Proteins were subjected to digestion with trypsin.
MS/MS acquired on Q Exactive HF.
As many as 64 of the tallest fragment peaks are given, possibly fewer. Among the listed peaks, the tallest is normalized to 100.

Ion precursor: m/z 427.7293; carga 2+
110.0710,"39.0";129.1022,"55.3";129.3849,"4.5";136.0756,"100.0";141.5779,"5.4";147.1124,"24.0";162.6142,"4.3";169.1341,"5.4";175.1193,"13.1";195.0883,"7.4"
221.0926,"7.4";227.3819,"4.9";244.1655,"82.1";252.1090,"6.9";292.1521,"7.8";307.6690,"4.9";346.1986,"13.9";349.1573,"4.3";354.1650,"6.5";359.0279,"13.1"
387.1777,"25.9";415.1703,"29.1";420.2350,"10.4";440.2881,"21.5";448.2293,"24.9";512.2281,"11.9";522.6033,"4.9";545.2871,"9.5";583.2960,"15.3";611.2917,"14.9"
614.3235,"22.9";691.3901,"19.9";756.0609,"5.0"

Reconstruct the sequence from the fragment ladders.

The neutral mass of the precursor (m/z 427.7293, 2+) is 853.444 Da.

y-ion series, C-terminus onward, starting at 19.018 (water plus a proton):
y1 147.1124: +128.0946 = K
y2 244.1655: +97.0531 = P
y4 440.2881: +196.1226 = a gap that fits P + V (order open)
y ion 691.3901: +251.1020 = a gap that fits H + N (order open)
Last y ion to MH+: 163.06 = Y

b ladder (N-terminus first), start = proton (1.007):
b2 221.0926: +220.0853 = a gap that fits G + Y (order open)
b4 415.1703: +194.0777 = a gap that fits G + H (order open)
b5 512.2281: +97.0578 = P
b6 611.2917: +99.0636 = V
The whole peptide (MH+ - H2O) lies 225.15 above the last b ion, matching a gap that fits K + P (order open)

From b 221.0926, y 691.3901 and the neutral mass: 57.02 = G

Reading, N- to C-terminus: YG<gap 194.0777>PVPK (unresolved stretches are given as masses).

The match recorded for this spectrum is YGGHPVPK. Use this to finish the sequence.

194.0777 = GH (calculated 194.080)
Whole peptide: calculated 853.445 Da, measured 853.444.

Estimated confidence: confident, 99%
Peak annotations:
110.0710 → Imm-H
129.1022 → y1-H2O
136.0756 → Imm-Y
147.1124 → y1
195.0883 → internal GH
221.0926 → b2
244.1655 → y2
252.1090 → internal GGH
346.1986 → y7^2
387.1777 → a4
415.1703 → b4
440.2881 → y4
512.2281 → b5
583.2960 → a6
611.2917 → b6
691.3901 → y7